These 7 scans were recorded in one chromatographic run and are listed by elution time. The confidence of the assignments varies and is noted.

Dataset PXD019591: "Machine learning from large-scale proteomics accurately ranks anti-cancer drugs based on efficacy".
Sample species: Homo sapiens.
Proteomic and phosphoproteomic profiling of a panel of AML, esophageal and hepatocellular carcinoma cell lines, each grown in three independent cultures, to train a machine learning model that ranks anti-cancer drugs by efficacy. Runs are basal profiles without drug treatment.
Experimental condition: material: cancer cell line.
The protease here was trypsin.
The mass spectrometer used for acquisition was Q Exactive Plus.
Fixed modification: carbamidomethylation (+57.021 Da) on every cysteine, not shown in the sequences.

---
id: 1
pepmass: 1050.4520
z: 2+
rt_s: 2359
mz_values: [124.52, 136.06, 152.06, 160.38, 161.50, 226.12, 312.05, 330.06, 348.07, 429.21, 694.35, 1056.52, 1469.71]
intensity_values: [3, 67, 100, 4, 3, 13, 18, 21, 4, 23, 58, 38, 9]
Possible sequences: {"YAQTS[+79.9663]PQGMPQHPPAPQGQ": "50%", "YAQT[+79.9663]SPQGMPQHPPAPQGQ": "10%", "something unlisted": "40%"}
Localization is not certain.
Assigned peaks (best match): y4 at 429.21; y7 at 694.35; y10 at 1056.52; y14 at 1469.71

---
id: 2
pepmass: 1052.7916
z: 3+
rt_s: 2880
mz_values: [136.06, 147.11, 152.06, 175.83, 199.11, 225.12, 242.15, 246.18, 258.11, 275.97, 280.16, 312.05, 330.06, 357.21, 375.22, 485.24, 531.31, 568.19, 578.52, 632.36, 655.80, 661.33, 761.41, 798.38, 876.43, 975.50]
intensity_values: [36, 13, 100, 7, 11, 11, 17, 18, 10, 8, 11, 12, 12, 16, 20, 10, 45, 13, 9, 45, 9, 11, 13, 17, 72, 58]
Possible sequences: {"IQENTQT[+79.9663]PTVQEESEEEEVDETGVEVK": "55%", "IQENTQTPTVQEES[+79.9663]EEEEVDETGVEVK": "15%", "IQENT[+79.9663]QTPTVQEESEEEEVDETGVEVK": "10%", "IQENTQTPT[+79.9663]VQEESEEEEVDETGVEVK": "10%"}
Localization is not certain.
Assigned peaks (best match): y1 at 147.11; y2 at 246.18; y3 at 375.22; y5 at 531.31; y6 at 632.36; y7 at 761.41; y8 at 876.43; y9 at 975.50; b2 at 242.15; b4 at 485.24; y3-H2O at 357.21; b2-NH3 at 225.12; int PT at 199.11; int QE at 258.11

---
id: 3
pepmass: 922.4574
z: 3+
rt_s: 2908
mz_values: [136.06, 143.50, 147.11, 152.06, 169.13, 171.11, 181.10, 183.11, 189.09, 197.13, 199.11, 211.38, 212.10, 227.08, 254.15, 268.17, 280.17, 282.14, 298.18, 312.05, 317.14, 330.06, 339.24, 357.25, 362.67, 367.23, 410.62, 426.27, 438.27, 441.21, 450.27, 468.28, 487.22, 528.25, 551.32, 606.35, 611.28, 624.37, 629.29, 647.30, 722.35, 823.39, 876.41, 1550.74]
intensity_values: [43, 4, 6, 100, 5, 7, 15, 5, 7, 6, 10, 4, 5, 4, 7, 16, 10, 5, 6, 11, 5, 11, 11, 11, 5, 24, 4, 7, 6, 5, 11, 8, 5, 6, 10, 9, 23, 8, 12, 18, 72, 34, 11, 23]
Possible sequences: {"TSSTQAAPVAVTTPTVSSGQATPTS[+79.9663]PIK": "85%", "something unlisted": "15%"}
Assigned peaks: y1 at 147.11; y3 at 357.25; y6 at 722.35; y7 at 823.39; y15 at 1550.74; b2 at 189.09; b7 at 647.30; y3-H2O at 339.24; y4-H3PO4 at 426.27; y6-H3PO4 at 624.37; y8-H2O at 876.41; b5-H2O at 487.22; b7-H2O at 629.29; int APV at 268.17; int PTV-H2O at 280.17; int PTV at 298.18; int STQ at 317.14; int PVAV at 367.23; int PVAVT at 468.28

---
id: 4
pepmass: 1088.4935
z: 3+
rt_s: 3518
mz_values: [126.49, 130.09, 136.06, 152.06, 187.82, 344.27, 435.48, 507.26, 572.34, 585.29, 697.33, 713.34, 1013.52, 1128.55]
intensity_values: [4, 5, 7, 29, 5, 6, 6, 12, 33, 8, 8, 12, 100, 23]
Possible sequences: {"PSTGELQS[+79.9663]LQMPESEGPSSLDPSQEGPTGLK": "20%", "PSTGELQSLQMPES[+79.9663]EGPSSLDPSQEGPTGLK": "10%", "PSTGELQSLQMPESEGPS[+79.9663]SLDPSQEGPTGLK": "10%", "PSTGELQSLQMPESEGPSS[+79.9663]LDPSQEGPTGLK": "10%", "something unlisted": "50%"}
Localization is not certain.
Assigned peaks (best match): y6 at 572.34; y10 at 1013.52; y10(2+) at 507.26; y11 at 1128.55; b6 at 585.29; b7 at 713.34; y1-NH3 at 130.09

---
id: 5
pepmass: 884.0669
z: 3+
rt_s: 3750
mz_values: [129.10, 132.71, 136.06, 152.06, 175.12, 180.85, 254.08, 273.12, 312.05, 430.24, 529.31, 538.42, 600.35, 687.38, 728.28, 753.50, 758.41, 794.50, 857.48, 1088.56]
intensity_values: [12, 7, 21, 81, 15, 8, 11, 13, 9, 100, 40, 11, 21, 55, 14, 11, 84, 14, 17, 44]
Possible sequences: {"DSS[+79.9663]LTEMSVSSISSAGSSVASAVPSAR": "15%", "DS[+79.9663]SLTEMSVSSISSAGSSVASAVPSAR": "15%", "DSSLTEMS[+79.9663]VSSISSAGSSVASAVPSAR": "10%", "DSSLTEMSVSSIS[+79.9663]SAGSSVASAVPSAR": "10%", "something unlisted": "50%"}
Localization is not certain.
Assigned peaks (best match): y1 at 175.12; y4 at 430.24; y5 at 529.31; y6 at 600.35; y7 at 687.38; y8 at 758.41; y9 at 857.48; y12 at 1088.56

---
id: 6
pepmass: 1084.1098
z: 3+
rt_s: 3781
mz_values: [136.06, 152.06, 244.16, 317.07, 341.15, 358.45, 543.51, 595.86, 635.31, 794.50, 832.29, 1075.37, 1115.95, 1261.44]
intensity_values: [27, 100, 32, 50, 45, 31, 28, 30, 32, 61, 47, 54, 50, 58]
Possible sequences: {"ELSLDEAFPDQQN[+0.9840]GSATNAWDQS[+79.9663]SCSSPK": "40%", "ELSLDEAFPDQQNGSATN[+0.9840]AWDQS[+79.9663]SCSSPK": "5%", "ELSLDEAFPDQQNGSATNAWDQSSCSS[+79.9663]PK selected as M+1": "5%", "something unlisted": "50%"}
Assigned peaks (best match): y2 at 244.16; y7 at 832.29; y9 at 1075.37; y10 at 1261.44; int PDQ at 341.15

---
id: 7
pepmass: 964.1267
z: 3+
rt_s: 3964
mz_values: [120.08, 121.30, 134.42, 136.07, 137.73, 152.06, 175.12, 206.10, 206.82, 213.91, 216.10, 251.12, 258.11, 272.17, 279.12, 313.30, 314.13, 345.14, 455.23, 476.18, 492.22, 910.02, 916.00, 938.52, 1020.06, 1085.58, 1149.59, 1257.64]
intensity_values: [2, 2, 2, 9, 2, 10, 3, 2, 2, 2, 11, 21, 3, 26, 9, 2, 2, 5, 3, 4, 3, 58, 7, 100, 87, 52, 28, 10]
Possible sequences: {"TNMELREKFILADGAS[+79.9663]Q[+0.9840]GMAAFRPR": "55%", "TNMELREKFILADGAS[+79.9663]QGMAAFRPR selected as M+1": "5%", "something unlisted": "40%"}
Deamidation and a 13C precursor both add about 1 Da.
Assigned peaks (best match): y1 at 175.12; y2 at 272.17; b2 at 216.10; b4 at 476.18; b9 at 1149.59; imm F at 120.08